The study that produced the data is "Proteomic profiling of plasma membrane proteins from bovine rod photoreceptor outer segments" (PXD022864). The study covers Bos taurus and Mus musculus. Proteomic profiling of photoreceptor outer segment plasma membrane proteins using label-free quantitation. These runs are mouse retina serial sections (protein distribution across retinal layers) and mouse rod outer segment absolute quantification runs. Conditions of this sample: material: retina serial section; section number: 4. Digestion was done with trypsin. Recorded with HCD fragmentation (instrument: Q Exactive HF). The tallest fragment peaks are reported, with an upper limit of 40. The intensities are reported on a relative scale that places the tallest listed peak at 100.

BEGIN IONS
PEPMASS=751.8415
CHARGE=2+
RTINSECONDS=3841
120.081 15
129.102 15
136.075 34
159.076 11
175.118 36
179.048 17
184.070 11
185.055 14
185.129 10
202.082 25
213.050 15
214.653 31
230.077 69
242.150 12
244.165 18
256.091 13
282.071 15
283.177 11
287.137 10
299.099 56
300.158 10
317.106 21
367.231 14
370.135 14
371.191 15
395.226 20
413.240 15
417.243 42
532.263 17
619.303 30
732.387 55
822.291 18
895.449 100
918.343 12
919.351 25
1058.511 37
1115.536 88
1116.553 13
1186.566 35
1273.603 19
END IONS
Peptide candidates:
  NDSAGYYLSDLER	99%
Theoretical neutral mass: 1501.6685 Da; Mass error: -0.0 ppm; Matched intensity: 67%; Bond coverage: 9 of 12; Specificity: one end was not made by the enzyme
Peak identities: 175.12 = y1 | 417.24 = y3 | 619.30 = y5 | 732.39 = y6 | 895.45 = y7 | 1058.51 = y8 | 1115.54 = y9 | 1186.57 = y10 | 1273.60 = y11 | 230.08 = b2 | 317.11 = b3 | 287.14 = y2-NH3 | 213.05 = b2-NH3 | 299.10 = b3-H2O | 370.14 = b4-H2O | 202.08 = a2 | 159.08 = SA internal | 136.08 = Imm-Y